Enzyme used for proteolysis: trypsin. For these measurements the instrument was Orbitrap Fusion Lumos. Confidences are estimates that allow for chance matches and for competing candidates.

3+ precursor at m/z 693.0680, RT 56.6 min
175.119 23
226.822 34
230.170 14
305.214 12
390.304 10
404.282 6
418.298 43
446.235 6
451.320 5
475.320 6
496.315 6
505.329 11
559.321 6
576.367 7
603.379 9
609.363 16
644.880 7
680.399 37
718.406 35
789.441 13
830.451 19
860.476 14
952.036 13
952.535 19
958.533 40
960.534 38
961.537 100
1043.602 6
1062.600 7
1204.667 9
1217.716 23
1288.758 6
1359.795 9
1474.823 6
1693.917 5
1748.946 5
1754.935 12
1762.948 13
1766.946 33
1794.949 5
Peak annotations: 175.12 (y1 +R) | 446.24 (y4 +GVD) | 559.32 (y5 +L) | 496.32 (y6^2+ +K(tmtpro)) | 1217.72 (y8 +PE) | 609.36 (y8^2+) | 1288.76 (y9 +A) | 644.88 (y9^2+) | 1359.80 (y10 +A) | 680.40 (y10^2+) | 1474.82 (y11 +D) | 830.45 (y13^2+ +GQ) | 418.30 (b1 +(tmtpro)-L) | 475.32 (b2 +G) | 603.38 (b3 +Q) | 718.41 (b4 +D) | 789.44 (b5 +A) | 860.48 (b6 +A) | 952.04 (b13^2+) | 390.30 (a1) | 305.21 (cleaved tag) | 952.54 (b13^2+ isotope)
Peptide candidates:
1) (tmtpro)-LGQDAAPEK(tmtpro)LGVDR (confidence 99%)
Chemical formula: C78[13C]14H155N21[15N]4O28
Monoisotopic mass: 2076.1824 Da
Precursor mass error: -0.1 ppm
Matched intensity: 49%
Cleavages seen: 10 of 13
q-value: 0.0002
Precursor neutral mass: 2076.182 Da